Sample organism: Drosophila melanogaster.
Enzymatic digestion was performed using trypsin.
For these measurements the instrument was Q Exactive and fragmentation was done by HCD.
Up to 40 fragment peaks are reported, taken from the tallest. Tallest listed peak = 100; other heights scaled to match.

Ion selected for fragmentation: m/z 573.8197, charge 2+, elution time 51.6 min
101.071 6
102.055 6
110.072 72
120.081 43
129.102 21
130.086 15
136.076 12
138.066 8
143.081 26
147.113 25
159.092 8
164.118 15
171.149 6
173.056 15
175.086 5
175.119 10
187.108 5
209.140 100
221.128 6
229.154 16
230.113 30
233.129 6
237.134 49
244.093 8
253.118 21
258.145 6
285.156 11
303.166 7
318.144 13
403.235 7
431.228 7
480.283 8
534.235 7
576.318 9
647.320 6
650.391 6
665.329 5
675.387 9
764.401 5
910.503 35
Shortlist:
- HVPYGLSFVK, 0.90
Modifications: none; Formula: C56H83N13O13; Precursor error: +1.3 ppm; Cleavages seen: 4 of 9; From protein: DNA repair protein XRCC1 (XRCC1, Q9UB07); Residues whose order the peaks leave open: H1-V2, P3-Y4, G5-L6, S7-V9
Peak annotations:
101.071 6 n/a
102.055 6 n/a
110.072 72 immonium H
120.081 43 immonium F
129.102 21 y1-H2O
130.086 15 y1-NH3
136.076 12 immonium Y
138.066 8 n/a
143.081 26 n/a
147.113 25 y1
159.092 8 n/a
164.118 15 n/a
171.149 6 n/a
173.056 15 n/a
175.086 5 n/a
175.119 10 n/a
187.108 5 n/a
209.140 100 a2
221.128 6 n/a
229.154 16 y2-NH3
230.113 30 n/a
233.129 6 n/a
237.134 49 b2
244.093 8 n/a
253.118 21 n/a
258.145 6 internal GLS
285.156 11 n/a
303.166 7 n/a
318.144 13 internal PYG
403.235 7 n/a
431.228 7 internal PYGL
480.283 8 y4
534.235 7 n/a
576.318 9 n/a
647.320 6 n/a
650.391 6 y6
665.329 5 internal PYGLSF
675.387 9 n/a
764.401 5 n/a
910.503 35 y8